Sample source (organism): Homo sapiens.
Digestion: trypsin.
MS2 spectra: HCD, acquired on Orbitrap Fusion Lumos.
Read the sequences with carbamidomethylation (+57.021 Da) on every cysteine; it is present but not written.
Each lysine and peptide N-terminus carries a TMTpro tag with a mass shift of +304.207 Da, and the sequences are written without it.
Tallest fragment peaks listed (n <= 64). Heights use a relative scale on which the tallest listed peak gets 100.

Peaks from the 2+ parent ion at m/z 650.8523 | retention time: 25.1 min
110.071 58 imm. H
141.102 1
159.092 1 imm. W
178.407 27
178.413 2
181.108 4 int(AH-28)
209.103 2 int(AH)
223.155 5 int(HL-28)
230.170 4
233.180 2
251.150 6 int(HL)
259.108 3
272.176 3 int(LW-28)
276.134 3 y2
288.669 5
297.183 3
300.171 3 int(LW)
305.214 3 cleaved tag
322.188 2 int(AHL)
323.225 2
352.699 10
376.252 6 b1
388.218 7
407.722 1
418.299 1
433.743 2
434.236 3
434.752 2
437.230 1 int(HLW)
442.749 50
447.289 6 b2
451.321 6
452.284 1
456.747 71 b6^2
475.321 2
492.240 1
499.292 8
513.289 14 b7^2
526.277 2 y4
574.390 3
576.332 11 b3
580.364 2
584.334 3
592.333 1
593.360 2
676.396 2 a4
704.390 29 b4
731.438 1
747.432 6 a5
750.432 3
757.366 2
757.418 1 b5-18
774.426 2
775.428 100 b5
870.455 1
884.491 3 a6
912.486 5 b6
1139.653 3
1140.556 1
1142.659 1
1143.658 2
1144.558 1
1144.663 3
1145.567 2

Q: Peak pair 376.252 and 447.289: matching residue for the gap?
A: The two peaks differ by 71.037; this matches alanine (A), residue mass 71.037.

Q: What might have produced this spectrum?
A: AAEQAHLWA (confidence 99%)